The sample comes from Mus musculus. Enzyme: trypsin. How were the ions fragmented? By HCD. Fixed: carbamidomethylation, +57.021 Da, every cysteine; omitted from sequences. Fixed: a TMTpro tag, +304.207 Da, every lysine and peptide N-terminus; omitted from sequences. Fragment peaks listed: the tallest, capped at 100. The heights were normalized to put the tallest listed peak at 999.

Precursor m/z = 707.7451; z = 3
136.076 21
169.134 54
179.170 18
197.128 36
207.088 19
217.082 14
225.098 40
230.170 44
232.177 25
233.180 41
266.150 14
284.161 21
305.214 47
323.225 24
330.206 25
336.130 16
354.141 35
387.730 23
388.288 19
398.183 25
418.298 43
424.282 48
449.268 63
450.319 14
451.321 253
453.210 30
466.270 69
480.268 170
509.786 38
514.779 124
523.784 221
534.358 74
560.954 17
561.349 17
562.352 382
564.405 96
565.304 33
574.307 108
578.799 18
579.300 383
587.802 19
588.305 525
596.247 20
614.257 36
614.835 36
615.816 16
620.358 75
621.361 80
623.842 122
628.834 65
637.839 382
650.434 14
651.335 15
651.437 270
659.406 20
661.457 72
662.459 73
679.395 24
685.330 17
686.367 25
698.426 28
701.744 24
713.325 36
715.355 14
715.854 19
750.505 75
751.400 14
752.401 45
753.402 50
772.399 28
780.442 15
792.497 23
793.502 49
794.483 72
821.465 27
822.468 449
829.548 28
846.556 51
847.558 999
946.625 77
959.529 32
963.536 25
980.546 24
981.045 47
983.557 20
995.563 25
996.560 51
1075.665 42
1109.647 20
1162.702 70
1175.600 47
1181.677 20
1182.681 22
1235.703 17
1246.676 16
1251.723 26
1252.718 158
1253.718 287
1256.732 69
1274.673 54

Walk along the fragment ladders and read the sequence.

For the precursor at m/z 707.7451 in charge state 3+, the neutral mass is 2120.213 Da.

y-ion series, C-terminus onward, starting at 19.018 (water plus a proton):
y1 451.321: +432.303 = K(+304.21)
y2 564.405: +113.084 = L/I
y3 651.437: +87.032 = S
y4 750.505: +99.068 = V
y5 847.558: +97.053 = P
y6 946.625: +99.067 = V
y7 1075.665: +129.040 = E
y8 1162.702: +87.037 = S
From the end of the y ladder to the whole peptide (MH+): 958.52 = an unresolved gap

b series | from N-terminus | start H+ (1.007):
b2 449.268: +448.261 = maybe G + S, after taking off the terminal +304.21; order not shown
b3 562.352: +113.084 = L/I
b4 659.406: +97.054 = P
b5 822.468: +163.062 = Y
b6 959.529: +137.061 = H
b8 1175.600: +216.071 = maybe D + T, or E + S; order not shown
b9 1274.673: +99.073 = V

That gives [gap 448.261]LPYHSEVPVSLK; these steps do not settle the rest. Read L as L or I.

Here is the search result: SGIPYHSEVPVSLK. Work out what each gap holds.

448.261 Da is (+304.21)-SG, whose residues add up to 448.261.
Total: 2120.213 Da calculated, 2120.213 Da from the precursor.

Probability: 99%
Explained peaks:
  451.32 y1
  564.41 y2
  651.44 y3
  750.51 y4
  847.56 y5
  424.28 y5²⁺
  946.63 y6
  1075.67 y7
  1162.70 y8
  780.44 y11²⁺
  449.27 b2
  562.35 b3
  659.41 b4
  822.47 b5
  959.53 b6
  480.27 b6²⁺
  523.78 b7²⁺
  1175.60 b8
  588.31 b8²⁺
  1274.67 b9
  637.84 b9²⁺
  686.37 b10²⁺
  829.55 y5-H2O
  514.78 b7-H2O²⁺
  579.30 b8-H2O²⁺
  628.83 b9-H2O²⁺
  534.36 a3
  1246.68 a9
  701.74 p-H2O³⁺
  169.13 internal-VP-CO
  197.13 internal-VP
  207.09 internal-HS-H2O
  217.08 internal-SE
  225.10 internal-HS
  266.15 internal-PVS-H2O
  284.16 internal-PVS
  336.13 internal-HSE-H2O
  354.14 internal-HSE
  398.18 internal-PYH
  453.21 internal-HSEV
  614.26 internal-PYHSE
  713.33 internal-PYHSEV
  136.08 imm Y
  305.21 whole tag